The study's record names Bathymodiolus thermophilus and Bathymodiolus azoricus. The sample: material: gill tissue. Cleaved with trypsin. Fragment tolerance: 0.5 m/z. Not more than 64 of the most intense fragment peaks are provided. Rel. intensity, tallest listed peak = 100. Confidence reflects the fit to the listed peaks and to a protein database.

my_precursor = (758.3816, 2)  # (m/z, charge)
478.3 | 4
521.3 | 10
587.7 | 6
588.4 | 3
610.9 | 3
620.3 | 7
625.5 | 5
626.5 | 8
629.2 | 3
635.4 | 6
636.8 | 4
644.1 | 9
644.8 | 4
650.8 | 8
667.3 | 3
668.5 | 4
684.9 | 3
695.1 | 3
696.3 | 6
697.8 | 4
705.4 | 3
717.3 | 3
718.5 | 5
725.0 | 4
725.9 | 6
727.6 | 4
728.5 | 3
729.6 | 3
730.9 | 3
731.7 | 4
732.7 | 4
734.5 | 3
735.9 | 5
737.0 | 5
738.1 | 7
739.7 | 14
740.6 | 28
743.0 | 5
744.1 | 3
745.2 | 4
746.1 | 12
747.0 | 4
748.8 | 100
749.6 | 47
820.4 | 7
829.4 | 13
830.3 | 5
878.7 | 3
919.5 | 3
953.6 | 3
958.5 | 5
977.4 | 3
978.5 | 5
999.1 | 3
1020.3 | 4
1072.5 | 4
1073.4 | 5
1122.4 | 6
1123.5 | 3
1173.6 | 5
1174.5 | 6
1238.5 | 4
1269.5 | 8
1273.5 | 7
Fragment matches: {"y4": 521.3, "y5 +V": 620.3, "y7 +TV": 820.4, "y11": 1269.5, "b6": 696.3, "b11": 1238.5, "b9-18": 977.4, "b9-17": 978.5}
Proposed sequence: FVFSNTTVVNEMK
Certainty: 99%
PTMs: none
Chemical formula: C68H106N16O21S
Explained intensity: 10%
Backbone bonds with an ion: 5 of 12
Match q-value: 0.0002
Order not shown by the fragments: F1-V2, F3-T6, T7-V8, N10-E11, M12-K13